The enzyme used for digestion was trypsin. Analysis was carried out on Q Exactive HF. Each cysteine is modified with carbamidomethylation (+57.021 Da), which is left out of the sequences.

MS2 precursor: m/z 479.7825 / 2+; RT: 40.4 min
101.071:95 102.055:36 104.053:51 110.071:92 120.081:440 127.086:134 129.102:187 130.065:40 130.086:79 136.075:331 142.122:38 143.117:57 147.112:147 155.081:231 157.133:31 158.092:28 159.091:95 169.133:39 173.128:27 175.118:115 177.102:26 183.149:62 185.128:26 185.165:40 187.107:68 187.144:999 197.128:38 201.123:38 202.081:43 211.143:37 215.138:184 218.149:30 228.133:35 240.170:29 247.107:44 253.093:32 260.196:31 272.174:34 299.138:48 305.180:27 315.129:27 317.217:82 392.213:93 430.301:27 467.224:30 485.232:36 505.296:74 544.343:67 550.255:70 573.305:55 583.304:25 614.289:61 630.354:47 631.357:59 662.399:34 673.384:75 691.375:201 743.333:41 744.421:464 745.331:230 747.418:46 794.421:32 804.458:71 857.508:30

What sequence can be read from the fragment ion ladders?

Precursor: m/z 479.7825; charge: 2+; neutral mass: 957.550 Da.

y series, read from the C-terminus, starting from water plus a proton (19.018):
y1 147.112: +128.094 = K
y2 260.196: +113.084 = L/I
y3 317.217: +57.021 = G
y4 430.301: +113.084 = L/I
y5 544.343: +114.042 = N
y6 673.384: +129.041 = E
y7 744.421: +71.037 = A
y8 857.508: +113.087 = L/I
Spacing between the final y ion and MH+: 101.05 = T

Record: peptide TLAENLGLK, matched; mass 957.549 Da, calculated. The mass differences alone cannot distinguish L from I.

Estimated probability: 99%
Peak annotations: 102.055 Imm-E, 129.102 y1-18, 130.086 y1-17, 147.112 y1, 187.144 a2, 197.128 b2-18, 215.138 b2, 260.196 y2, 315.129 int(AEN), 317.217 y3, 430.301 y4, 544.343 y5, 673.384 y6, 744.421 y7, 857.508 y8
Likely interfering peptide: GPIWLSSAK/2 at m/z 479.77, with 155.081 b2, 218.149 y2, 305.180 y3, 392.213 y4, 505.296 y5, 691.375 y6, 804.458 y7